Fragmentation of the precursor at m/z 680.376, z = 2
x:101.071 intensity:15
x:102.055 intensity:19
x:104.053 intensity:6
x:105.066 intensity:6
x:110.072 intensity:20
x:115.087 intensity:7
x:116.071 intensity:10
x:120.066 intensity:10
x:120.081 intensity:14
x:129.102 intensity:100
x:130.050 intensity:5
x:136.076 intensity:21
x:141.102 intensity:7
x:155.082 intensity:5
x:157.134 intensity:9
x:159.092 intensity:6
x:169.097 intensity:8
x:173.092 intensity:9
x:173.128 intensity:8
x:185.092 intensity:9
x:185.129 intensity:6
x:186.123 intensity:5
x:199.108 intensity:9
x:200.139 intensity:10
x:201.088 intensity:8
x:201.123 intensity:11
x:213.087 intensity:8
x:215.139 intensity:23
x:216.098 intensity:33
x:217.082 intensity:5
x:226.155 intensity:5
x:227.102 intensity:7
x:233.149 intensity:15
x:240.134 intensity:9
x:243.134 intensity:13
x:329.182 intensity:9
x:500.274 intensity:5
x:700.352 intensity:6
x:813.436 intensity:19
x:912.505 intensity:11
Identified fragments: 120.066 = y1 +T, 233.149 = y2 +L, 243.134 = b2 +LE, 500.274 = b4 +EK, 700.352 = b6 +EA, 813.436 = b7 +L, 912.505 = b8 +V, 102.055 = y1-H2O, 215.139 = a2, 329.182 = int(KEA), 101.071 = immonium Q
Ranked matches:
1) LEEKEALVSQLT (99%)
Mods: none | Formula: C59H102N14O22 | Monoisotopic mass: 1358.7293 Da | Explained intensity: 28% | Neutral mass: 1358.737 Da | Order not shown by the fragments: L1-E2, E3-K4, E5-A6, S9-Q10

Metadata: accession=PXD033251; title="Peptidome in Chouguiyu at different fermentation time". Organism: Siniperca chuatsi. Fish homogenised in 0.01 M HCl, ethanol precipitation of protein, desalting, lyophilisation, Oasis HLB and MCX cleanup; Easy-nLC 1200 C18 90 min gradient, Q Exactive HF-X positive mode, m/z 350-1500, data-dependent top-20 MS/MS. The sample: material: fermented fish (Chouguiyu); treatment: spontaneous fermentation; time: 8 days fermentation; extract: peptide extract (0.01 M HCl, ethanol deproteinised). No protease digestion was performed before the peptides were measured. The fragments were produced by HCD.